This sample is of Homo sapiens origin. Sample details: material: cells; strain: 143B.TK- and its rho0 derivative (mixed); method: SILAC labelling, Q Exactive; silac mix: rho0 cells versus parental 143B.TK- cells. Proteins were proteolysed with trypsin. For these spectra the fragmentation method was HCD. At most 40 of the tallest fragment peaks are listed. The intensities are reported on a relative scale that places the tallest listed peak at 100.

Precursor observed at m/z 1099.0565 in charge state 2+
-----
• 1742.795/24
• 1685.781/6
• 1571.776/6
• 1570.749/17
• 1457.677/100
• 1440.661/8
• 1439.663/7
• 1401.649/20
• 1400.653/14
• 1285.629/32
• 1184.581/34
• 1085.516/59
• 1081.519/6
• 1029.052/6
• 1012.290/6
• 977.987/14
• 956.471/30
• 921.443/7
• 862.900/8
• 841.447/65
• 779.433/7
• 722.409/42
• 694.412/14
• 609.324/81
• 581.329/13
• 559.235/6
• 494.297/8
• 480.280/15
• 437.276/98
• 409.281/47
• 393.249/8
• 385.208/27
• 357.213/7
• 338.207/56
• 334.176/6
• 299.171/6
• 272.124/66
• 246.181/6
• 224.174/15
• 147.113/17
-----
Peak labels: 147.113 [y1 +K]; 246.181 [y2 +V]; 393.249 [y3 +F]; 480.280 [y4 +S]; 581.329 [y5 +T]; 841.447 [y7 +PY]; 956.471 [y8 +D]; 1085.516 [y9 +E]; 1184.581 [y10 +V]; 1285.629 [y11 +T]; 1400.653 [y12 +D]; 1457.677 [y13 +G]; 1570.749 [y14 +I]; 1685.781 [y15 +D]; 1742.795 [y16 +G]; 921.443 [y17^2 +V]; 977.987 [y18^2 +L]; 1439.663 [y13-18]; 1440.661 [y13-17]; 862.900 [y16-18^2]; 338.207 [b3-17]; 437.276 [b4-17]; 494.297 [b5-17]; 609.324 [b6-17]; 722.409 [b7-17]; 779.433 [b8-17]; 272.124 [VGD internal]; 334.176 [SFV internal]; 385.208 [LVGD internal]; 1401.649 [y12 iso1]
Best candidate: QILVGDIGDTVEDPYTSFVK via the M+1 peak
Confidence: 0.90
Theoretical neutral mass: 2195.0998 Da; Bonds covered: 17 of 19; Taxon: Homo sapiens; Neutral mass: 2196.098 Da (M+1 peak)